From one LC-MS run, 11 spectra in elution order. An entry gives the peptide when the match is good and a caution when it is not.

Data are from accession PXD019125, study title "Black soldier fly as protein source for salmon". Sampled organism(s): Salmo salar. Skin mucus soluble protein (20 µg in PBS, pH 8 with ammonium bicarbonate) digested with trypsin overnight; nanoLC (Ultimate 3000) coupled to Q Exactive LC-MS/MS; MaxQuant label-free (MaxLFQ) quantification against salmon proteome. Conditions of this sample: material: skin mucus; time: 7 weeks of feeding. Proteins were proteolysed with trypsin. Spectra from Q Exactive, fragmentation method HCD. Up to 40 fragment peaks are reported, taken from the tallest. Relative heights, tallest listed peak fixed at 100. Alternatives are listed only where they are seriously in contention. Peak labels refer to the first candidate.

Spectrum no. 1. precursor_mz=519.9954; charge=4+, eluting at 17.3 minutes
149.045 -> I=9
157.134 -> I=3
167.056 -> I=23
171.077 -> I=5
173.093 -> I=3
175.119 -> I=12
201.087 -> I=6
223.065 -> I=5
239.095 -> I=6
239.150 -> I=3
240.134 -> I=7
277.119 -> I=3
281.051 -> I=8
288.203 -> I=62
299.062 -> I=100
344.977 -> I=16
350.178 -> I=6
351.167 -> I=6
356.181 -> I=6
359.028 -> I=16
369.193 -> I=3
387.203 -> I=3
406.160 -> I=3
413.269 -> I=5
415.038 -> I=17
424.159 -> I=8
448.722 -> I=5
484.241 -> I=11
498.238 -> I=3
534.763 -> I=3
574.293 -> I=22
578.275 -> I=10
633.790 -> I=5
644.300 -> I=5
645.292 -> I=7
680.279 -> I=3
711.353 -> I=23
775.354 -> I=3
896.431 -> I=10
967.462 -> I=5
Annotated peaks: 175.119 [y1 +R], 288.203 [y2 +L], 574.293 [y5 +GND], 711.353 [y6 +H], 356.181 [y6^2], 896.431 [y8 +GQ], 448.722 [y8^2], 967.462 [y9 +A], 484.241 [y9^2], 534.763 [y10^2 +T], 578.275 [y11^2 +S], 633.790 [y12-NH3^2], 239.150 [b2-H2O], 240.134 [b2-NH3], 387.203 [b3-NH3], 644.300 [b5-H2O], 645.292 [b5-NH3], 173.093 [internal-TA], 277.119 [internal-FE], 406.160 [internal-FEE], 424.159 [internal-HGND]
Putative peptide: QKFEEMQSTAGQHGNDLR isolated at M+1
Posterior probability: 90%
Other candidates: n/a
Modified residues: none | Matched intensity: 47% | Protein match: Keratin, type II cytoskeletal cochleal (LOC106566974, A0A1S3LJL6) | Position in protein: 352-369

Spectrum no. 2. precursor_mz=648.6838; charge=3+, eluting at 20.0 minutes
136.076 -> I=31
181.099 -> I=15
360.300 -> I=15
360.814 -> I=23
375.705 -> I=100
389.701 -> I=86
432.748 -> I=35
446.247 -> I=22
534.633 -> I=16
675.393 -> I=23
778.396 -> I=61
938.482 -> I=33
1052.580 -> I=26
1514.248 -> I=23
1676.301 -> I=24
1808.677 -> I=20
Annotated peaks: none
Putative peptide: unidentified

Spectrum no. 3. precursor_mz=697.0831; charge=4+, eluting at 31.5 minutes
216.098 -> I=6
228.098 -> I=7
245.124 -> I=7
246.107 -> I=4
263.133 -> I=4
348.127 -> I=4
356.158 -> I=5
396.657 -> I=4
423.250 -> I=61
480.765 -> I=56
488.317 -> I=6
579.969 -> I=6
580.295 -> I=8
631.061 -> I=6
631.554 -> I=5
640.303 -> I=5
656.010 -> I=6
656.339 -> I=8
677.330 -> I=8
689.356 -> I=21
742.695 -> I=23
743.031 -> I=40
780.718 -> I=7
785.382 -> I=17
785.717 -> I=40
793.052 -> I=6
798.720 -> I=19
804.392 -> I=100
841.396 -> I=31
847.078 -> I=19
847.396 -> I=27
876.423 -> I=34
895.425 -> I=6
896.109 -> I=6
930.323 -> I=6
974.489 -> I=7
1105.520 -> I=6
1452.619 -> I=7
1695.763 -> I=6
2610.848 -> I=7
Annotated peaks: 488.317 [y4], 423.250 [y7^2 +SNR], 480.765 [y8^2 +D], 677.330 [y11^2 +FMD], 579.969 [y14^3 +RVE], 689.356 [y17^3 +TQV], 742.695 [y18^3 +C(cam)], 785.382 [y19^3 +Q], 804.392 [y20^3 +G], 847.078 [y21^3 +Q], 246.107 [b3 +TGS], 974.489 [y16-NH3^2], 228.098 [b3-H2O], 356.158 [b4-H2O], 216.098 [internal-SQ], 743.031 [y18^3 iso1], 785.717 [y19^3 iso1]
Putative peptide: TGSQGQC(cam)TQVRVEFMDDSNRSIIR isolated at M+1
Posterior probability: 85%
Other candidates: n/a
Modified residues: carbamidomethylation on C7 | Matched intensity: 65% | Protein match: Small ribosomal subunit protein eS28 (RS28, C0H7D5) | Position in protein: 99-122

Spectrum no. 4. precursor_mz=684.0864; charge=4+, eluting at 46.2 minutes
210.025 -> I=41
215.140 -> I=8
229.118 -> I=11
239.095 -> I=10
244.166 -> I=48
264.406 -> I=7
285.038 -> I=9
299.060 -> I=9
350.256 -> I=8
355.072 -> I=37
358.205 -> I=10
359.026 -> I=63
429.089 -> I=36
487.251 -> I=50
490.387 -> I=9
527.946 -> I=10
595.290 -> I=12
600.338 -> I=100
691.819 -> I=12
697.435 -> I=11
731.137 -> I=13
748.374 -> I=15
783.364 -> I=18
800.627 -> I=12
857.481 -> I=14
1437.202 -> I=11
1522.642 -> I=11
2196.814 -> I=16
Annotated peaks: 244.166 [y2 +PK], 358.205 [y3 +N], 487.251 [y4 +E], 600.338 [y5 +L], 857.481 [y8 +SGI], 691.819 [b12^2], 748.374 [b13^2 +I], 783.364 [b14-NH3^2]
Putative peptide: KAPWSMDANLMHISYESGILENPK isolated at M+2
Posterior probability: 90%
Other candidates: n/a
Modified residues: none | Matched intensity: 43% | Protein match: Argininosuccinate synthase (ASSY, B5XAP9) | Position in protein: 175-198

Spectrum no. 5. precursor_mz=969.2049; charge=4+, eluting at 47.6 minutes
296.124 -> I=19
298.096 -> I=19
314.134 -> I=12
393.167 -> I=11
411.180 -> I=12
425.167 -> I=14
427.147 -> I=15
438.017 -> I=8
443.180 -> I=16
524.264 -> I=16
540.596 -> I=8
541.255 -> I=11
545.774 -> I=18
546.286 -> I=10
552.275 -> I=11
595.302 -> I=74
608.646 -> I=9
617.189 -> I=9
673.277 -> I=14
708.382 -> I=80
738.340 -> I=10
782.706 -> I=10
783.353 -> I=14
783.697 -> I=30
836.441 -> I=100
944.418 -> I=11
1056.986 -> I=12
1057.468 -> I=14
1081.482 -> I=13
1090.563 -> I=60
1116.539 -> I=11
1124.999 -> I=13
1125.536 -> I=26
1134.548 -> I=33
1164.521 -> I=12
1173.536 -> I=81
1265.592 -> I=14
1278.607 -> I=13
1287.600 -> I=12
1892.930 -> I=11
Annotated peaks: 738.340 [y6], 1134.548 [y10], 1265.592 [y11 +M], 1124.999 [y20^2], 1173.536 [y21^2 +P], 782.706 [y21^3], 298.096 [b2 +HC(cam)], 411.180 [b3 +I], 524.264 [b4 +L], 595.302 [b5 +A], 708.382 [b6 +I], 836.441 [b7 +Q], 1278.607 [b11], 1116.539 [y10-H2O], 1164.521 [y21-H2O^2], 393.167 [b3-H2O], 296.124 [internal-PDT-H2O], 314.134 [internal-PDT], 443.180 [internal-PDTE]
Putative peptide: HC(cam)ILAIQPDTEFTPPELDASSFHMGPELC(cam)TKDSK isolated at M+2
Posterior probability: 90%
Other candidates: n/a
Modified residues: carbamidomethylation on C2 and carbamidomethylation on C29 | Matched intensity: 63%

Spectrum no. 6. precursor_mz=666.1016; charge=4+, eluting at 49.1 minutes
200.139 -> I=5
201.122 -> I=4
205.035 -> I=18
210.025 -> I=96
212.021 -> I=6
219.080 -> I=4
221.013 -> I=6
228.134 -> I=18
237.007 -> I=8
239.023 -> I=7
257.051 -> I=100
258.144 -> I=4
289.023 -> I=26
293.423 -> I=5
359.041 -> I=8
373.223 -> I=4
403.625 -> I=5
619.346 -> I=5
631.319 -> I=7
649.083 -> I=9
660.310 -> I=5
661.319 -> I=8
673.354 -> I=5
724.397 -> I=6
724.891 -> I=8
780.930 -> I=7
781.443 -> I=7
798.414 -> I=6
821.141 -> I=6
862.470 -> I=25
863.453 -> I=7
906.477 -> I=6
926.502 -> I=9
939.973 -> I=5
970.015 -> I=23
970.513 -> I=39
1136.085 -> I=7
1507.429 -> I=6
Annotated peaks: 724.397 [y12^2], 780.930 [y13^2 +I], 862.470 [y14^2 +Y], 926.502 [y15^2 +Q], 970.015 [y16^2 +S], 228.134 [b2 +IN], 258.144 [y2-H2O], 200.139 [a2], 970.513 [y16^2 iso1]
Putative peptide: INYSMLSQYISRPIC(cam)FVGRVEK isolated at M+1
Posterior probability: 90%
Other candidates: n/a
Modified residues: carbamidomethylation on C15 | Matched intensity: 26% | Protein match: Replication protein A 14 kDa subunit (RFA3, B9ENM2) | Position in protein: 11-32

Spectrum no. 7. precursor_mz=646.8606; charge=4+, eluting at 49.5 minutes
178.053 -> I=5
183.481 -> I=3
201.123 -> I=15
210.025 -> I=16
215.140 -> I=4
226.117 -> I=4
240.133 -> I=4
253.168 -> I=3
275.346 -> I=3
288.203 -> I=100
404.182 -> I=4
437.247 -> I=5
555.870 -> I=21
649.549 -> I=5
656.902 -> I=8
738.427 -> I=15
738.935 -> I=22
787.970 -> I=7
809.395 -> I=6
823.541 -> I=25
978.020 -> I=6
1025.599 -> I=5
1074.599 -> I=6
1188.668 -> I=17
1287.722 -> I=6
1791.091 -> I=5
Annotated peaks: 288.203 [y2 +IR], 555.870 [y9^2], 656.902 [y11^2 +SD], 738.427 [y12^2 +Y], 787.970 [y13^2 +V], 201.123 [b2 +SL], 437.247 [b4 +VH], 978.020 [b17^2], 823.541 [y7-H2O], 738.935 [y12^2 iso1]
Putative peptide: SLVHEKDEAVYSDIRVILLDIR isolated at M+1
Posterior probability: 90%
Other candidates: n/a
Modified residues: none | Matched intensity: 70%

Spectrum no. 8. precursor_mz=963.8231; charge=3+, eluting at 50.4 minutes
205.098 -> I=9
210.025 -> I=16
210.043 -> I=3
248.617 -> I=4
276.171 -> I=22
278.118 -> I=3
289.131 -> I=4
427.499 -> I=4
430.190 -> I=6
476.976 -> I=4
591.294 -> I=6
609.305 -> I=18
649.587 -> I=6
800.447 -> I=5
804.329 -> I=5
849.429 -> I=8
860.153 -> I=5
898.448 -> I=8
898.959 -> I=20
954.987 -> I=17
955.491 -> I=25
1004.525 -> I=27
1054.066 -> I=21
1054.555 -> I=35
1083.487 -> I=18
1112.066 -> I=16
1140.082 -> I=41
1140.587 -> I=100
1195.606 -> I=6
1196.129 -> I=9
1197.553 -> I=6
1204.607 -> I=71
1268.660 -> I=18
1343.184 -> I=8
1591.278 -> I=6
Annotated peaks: 1083.487 [y10], 898.448 [y16^2], 954.987 [y17^2 +I], 1004.525 [y18^2 +V], 1054.066 [y19^2 +V], 1140.082 [y21^2 +GD], 1204.607 [y22^2 +E], 1268.660 [y23^2 +K], 205.098 [b2 +GF], 609.305 [b5 +FKE], 289.131 [y2-NH3], 1195.606 [y22-H2O^2], 591.294 [b5-H2O], 276.171 [internal-FK], 430.190 [internal-KEGD], 955.491 [y17^2 iso1], 1140.587 [y21^2 iso1]
Putative peptide: GFFKEGDVVIVLTGWRPGSGYTNTMR isolated at M+2
Posterior probability: 90%
Other candidates: n/a
Modified residues: none | Matched intensity: 72%

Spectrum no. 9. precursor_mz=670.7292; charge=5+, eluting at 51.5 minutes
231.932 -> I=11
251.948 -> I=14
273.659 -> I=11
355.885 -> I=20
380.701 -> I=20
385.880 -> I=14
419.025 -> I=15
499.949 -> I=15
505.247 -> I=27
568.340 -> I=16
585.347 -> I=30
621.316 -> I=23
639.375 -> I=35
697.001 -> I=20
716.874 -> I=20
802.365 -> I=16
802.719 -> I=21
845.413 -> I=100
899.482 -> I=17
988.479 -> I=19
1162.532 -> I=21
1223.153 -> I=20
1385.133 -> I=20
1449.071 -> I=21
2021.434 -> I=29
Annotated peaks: 639.375 [y10^2], 621.316 [y15^3], 988.479 [y16^2 +N], 505.247 [b4], 845.413 [b7 +PWG]
Putative peptide: GRQYPWGVAEVENGDHC(cam)DFTILRDMLIR isolated at M+2
Posterior probability: 60%
Other candidates: n/a

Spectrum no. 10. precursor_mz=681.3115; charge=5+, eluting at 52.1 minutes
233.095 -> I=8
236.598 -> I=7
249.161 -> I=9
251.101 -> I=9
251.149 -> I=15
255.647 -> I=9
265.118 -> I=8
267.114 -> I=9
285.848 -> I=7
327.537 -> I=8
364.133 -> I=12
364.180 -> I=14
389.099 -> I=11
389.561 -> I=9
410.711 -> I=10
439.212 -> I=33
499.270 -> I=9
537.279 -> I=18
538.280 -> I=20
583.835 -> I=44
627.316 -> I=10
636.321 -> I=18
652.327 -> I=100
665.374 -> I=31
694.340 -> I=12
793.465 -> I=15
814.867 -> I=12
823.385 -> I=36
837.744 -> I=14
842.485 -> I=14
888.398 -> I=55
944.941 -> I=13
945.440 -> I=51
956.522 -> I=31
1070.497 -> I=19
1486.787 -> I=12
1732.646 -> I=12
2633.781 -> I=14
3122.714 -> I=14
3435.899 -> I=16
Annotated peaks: 537.279 [y4], 665.374 [y5 +K], 793.465 [y6 +K], 956.522 [y7 +Y], 636.321 [y10^2 +EDA], 888.398 [y14^2], 944.941 [y15^2 +L], 251.149 [b2 +HI], 439.212 [b4 +MG], 538.280 [b5 +V], 652.327 [b6 +N], 627.316 [y10-H2O^2], 364.180 [b3-H2O], 410.711 [b8-H2O^2], 251.101 [internal-SY], 945.440 [y15^2 iso1]
Putative peptide: HIMGVNVSEYMSYLMEEDEDAYKKQFSR isolated at M+3
Posterior probability: 90%
Other candidates: n/a
Modified residues: none | Matched intensity: 58%

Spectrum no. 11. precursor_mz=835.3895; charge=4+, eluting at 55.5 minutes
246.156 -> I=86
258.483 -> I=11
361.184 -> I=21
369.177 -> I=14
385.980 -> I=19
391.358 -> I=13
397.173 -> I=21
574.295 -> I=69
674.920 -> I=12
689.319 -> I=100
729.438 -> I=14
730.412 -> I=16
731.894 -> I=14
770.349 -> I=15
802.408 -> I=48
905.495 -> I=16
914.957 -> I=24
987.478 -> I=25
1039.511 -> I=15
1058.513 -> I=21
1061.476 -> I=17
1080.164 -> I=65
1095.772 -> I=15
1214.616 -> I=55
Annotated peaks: 246.156 [y2 +AR], 361.184 [y3 +D], 574.295 [y5 +NV], 689.319 [y6 +D], 802.408 [y7 +L], 987.478 [y9 +NA], 1058.513 [y10 +A], 1214.616 [y12 +GV], 369.177 [b4]
Putative peptide: VGPDTERVYDDDFFESLHGVANALDNVDAR isolated at M+2
Posterior probability: 90%
Other candidates: n/a
Modified residues: none | Matched intensity: 61%